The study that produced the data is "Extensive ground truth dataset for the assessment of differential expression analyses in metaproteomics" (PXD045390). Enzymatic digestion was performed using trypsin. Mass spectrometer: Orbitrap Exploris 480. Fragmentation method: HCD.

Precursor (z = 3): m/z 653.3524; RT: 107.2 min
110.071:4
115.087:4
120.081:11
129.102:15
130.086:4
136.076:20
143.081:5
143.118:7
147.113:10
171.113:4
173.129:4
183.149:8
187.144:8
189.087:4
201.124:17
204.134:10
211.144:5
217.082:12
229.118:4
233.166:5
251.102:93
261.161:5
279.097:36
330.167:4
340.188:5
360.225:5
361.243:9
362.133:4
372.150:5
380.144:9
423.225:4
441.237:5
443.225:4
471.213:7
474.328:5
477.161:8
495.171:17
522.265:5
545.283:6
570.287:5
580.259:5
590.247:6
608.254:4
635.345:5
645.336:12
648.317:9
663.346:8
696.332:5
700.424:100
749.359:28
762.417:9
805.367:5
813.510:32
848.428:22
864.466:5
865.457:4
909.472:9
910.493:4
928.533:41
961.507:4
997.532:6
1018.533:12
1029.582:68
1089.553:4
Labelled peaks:
* 147.113 = y1
* 204.134 = y2
* 360.225 = y4
* 648.317 = y6
* 749.359 = y7
* 848.428 = y8
* 961.507 = y9
* 1018.533 = y10
* 143.081 = b2
* 372.150 = b4
* 570.287 = b6
* 997.532 = b11
* 129.102 = y1-H2O
* 130.086 = y1-NH3
* 115.087 = a2
Rank 1: AANDVVISGIGIVTC(cam)QGVGK (prob. 0.65); alternatively AANDVVISGIGLVTC(cam)QGVGK (prob. 0.30)
Mass alone cannot separate the I and L versions.
Probably co-isolated: DYTDLPEITLK, charge 2, m/z 654.34; its peaks: b2 279.097, y3 361.243, b3 380.144, y4 474.328, b4 495.171, b5 608.254, y6 700.424, y7 813.510, y8 928.533, y9 1029.582